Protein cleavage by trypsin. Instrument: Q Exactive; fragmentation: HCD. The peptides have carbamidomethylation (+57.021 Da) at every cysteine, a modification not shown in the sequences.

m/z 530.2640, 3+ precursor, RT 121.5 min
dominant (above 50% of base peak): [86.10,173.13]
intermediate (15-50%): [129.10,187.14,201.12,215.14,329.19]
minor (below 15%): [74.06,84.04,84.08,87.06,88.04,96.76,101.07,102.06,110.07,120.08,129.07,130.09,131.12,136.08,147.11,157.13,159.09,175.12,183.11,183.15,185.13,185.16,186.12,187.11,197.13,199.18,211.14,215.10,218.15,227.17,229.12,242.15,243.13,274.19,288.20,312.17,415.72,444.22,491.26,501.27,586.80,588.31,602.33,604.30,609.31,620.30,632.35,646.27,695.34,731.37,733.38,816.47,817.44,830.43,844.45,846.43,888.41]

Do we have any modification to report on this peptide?
No, there is none to report.

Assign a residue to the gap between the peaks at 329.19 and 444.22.
Measured gap 115.03 versus residue mass 115.03: a match to aspartate (D).

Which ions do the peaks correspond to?
y1 175.12
y3 329.19
y4 444.22
y6 646.27
y8 888.41
y11^2+ 586.80
b2 201.12
b8 830.43
b8^2+ 415.72
y3-NH3 312.17
b2-H2O 183.11
a2 173.13
int. GK 186.12
int. LT-CO 187.14
int. LT-H2O 197.13
int. LT 215.14
int. VE 229.12
int. EL 243.13
T immonium 74.06
E-H2O immonium 84.04
K-NH3 immonium 84.08
L/I immonium 86.10
D immonium 88.04
E immonium 102.06

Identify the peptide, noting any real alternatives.
#1 SLTDGKVELSDDPGR | 99%

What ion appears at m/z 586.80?
The annotation at m/z 586.80 is y11^2+, which stands for the last 11 residues (GKVELSDDPGR), charge 2+.

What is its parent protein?
Pyroglutamyl-peptidase I (TRIADDRAFT_63763, B3RSD2, Trichoplax adhaerens), residues 132 to 146.

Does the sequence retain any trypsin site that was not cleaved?
Missed cleavages: 1; C-terminal to K6.

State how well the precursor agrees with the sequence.
Compared with the calculated m/z (530.2653), the error amounts to -2.4 ppm.